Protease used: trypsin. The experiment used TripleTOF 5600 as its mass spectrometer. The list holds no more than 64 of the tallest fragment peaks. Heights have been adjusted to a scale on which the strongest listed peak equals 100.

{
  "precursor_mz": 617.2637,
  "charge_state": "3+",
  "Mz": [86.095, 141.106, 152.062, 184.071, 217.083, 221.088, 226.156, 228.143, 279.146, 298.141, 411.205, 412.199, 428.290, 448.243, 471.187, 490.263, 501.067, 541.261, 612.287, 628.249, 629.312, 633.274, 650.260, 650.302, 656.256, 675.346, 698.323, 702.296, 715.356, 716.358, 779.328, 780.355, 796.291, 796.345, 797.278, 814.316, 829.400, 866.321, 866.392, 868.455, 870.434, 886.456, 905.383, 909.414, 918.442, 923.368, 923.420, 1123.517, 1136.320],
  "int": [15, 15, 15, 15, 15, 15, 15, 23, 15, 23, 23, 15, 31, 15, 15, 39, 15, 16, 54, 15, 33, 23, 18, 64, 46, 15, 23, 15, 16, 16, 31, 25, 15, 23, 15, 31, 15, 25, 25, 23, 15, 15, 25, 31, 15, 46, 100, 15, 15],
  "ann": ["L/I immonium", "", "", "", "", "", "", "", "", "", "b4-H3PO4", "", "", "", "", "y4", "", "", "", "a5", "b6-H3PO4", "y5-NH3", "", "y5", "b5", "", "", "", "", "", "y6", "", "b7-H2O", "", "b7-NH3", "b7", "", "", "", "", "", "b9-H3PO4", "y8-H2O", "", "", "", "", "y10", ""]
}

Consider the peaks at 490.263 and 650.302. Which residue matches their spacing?
The residue mass of cysteine (C) with carbamidomethylation is 160.031, which matches the gap of 160.039.

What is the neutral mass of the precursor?
1848.769 Da, i.e. (m/z − 1.00728) × 3.

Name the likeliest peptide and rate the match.
NLS[Phospho]NFASLGSEC[Carbamidomethyl]TVDR (prob. 90%) / NLSNFASLGS[Phospho]EC[Carbamidomethyl]TVDR (prob. 5%)